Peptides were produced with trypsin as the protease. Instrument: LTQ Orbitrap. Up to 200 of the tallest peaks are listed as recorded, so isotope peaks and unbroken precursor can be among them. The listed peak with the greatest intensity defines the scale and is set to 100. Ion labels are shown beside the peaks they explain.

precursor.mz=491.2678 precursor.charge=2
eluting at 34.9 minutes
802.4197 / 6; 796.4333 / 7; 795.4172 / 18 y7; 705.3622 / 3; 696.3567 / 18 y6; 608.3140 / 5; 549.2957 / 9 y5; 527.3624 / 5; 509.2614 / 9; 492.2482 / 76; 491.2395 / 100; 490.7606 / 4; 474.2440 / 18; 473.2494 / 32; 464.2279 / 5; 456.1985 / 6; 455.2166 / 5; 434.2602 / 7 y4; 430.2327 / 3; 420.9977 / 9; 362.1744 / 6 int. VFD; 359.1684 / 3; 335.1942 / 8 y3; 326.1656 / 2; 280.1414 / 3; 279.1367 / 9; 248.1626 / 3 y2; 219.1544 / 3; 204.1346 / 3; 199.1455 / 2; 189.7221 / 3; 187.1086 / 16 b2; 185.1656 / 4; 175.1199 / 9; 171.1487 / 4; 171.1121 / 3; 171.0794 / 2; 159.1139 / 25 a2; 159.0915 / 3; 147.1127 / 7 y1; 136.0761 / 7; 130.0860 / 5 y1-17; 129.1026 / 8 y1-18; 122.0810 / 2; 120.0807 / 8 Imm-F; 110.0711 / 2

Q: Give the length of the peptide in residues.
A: Number of residues: 9.

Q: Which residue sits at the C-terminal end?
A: K (lysine).

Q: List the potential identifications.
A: SVVFDVSTK (99%)

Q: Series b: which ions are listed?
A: b2.